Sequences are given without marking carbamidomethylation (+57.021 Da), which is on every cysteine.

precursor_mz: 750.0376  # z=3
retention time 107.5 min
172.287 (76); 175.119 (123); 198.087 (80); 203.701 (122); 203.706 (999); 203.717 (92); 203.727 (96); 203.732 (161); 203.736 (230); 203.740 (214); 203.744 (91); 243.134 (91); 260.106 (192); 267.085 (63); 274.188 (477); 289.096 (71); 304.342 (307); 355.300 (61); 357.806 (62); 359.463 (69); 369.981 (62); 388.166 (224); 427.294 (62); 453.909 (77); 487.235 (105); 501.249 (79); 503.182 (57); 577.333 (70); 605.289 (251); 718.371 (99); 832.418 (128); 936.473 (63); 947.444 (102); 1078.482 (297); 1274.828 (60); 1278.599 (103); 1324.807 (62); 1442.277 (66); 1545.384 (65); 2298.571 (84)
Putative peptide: VCQVLELQSLMDNLSEDVR (high, 99%)
Error: +1.5 ppm | Share of listed intensity explained: 38%
Peak identities:
172.287 (76) unassigned; 175.119 (123) y1; 198.087 (80) unassigned; 203.701 (122) unassigned; 203.706 (999) unassigned; 203.717 (92) unassigned; 203.727 (96) unassigned; 203.732 (161) unassigned; 203.736 (230) unassigned; 203.740 (214) unassigned; 203.744 (91) unassigned; 243.134 (91) unassigned; 260.106 (192) b2; 267.085 (63) unassigned; 274.188 (477) y2; 289.096 (71) unassigned; 304.342 (307) unassigned; 355.300 (61) unassigned; 357.806 (62) unassigned; 359.463 (69) unassigned; 369.981 (62) unassigned; 388.166 (224) b3; 427.294 (62) unassigned; 453.909 (77) unassigned; 487.235 (105) b4; 501.249 (79) CQVL internal; 503.182 (57) unassigned; 577.333 (70) unassigned; 605.289 (251) y5; 718.371 (99) y6; 832.418 (128) y7; 936.473 (63) unassigned; 947.444 (102) y8; 1078.482 (297) y9; 1274.828 (60) unassigned; 1278.599 (103) y11; 1324.807 (62) unassigned; 1442.277 (66) unassigned; 1545.384 (65) unassigned; 2298.571 (84) unassigned

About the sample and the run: Enzyme used for proteolysis: trypsin. Acquisition instrument: Q Exactive.